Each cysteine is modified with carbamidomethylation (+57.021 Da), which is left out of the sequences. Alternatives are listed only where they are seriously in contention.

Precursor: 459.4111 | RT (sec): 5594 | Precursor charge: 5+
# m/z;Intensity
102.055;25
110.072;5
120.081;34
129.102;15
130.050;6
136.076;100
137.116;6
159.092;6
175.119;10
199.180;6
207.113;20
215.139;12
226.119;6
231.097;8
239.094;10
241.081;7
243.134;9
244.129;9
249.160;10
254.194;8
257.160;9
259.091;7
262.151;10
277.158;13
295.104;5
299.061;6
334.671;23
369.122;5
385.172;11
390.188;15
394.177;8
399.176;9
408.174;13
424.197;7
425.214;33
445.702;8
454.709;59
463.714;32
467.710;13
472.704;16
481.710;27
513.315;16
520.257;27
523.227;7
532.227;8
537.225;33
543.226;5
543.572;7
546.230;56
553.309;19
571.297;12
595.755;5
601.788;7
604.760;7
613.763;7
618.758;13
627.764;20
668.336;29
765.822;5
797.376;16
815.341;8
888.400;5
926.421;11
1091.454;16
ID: EDHGRGYFEYIEEN(deam)KYSR, 99%
Formula: C101H141N27O35; Mass error: +4.7 ppm; Backbone bonds with an ion: 11 of 17; Protein: Heterogeneous nuclear ribonucleoprotein U (HNRNPU, Q00839); Protein positions: 251-268; Observed mass: 2292.019 Da; Order taken from the database: E1-Y7
Assigned peaks: y1 at 175.119 | y2 at 262.151 | y3 at 425.214 | y4 at 553.309 | y4++ at 277.158 | y5 at 668.336 | y5++ at 334.671 | y6 at 797.376 | y7 at 926.421 | y7++ at 463.714 | y8++ at 520.257 | y9++ at 601.788 | b7 at 815.341 | b7++ at 408.174 | b8++ at 481.710 | b9 at 1091.454 | b9++ at 546.230 | b10++ at 627.764 | y6-H2O++ at 390.188 | y7-H2O++ at 454.709 | b8-H2O++ at 472.704 | b9-H2O++ at 537.225 | b10-H2O++ at 618.758 | a1 at 102.055 | int(IE-CO) at 215.139 | int(EE-CO) at 231.097 | int(EE-H2O) at 241.081 | int(IE) at 243.134 | int(N(deam)K) at 244.129 | int(EE) at 259.091 | imm H at 110.072 | imm F at 120.081 | imm Y at 136.076

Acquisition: The sample derives from Homo sapiens. The sample: material: prostate tissue, FFPE radical prostatectomy; extract: whole cell protein extract, FASP digest; method: super-SILAC spike-in, SAX fractionation, Q Exactive. Proteins were subjected to digestion with trypsin. Spectra were acquired by HCD fragmentation.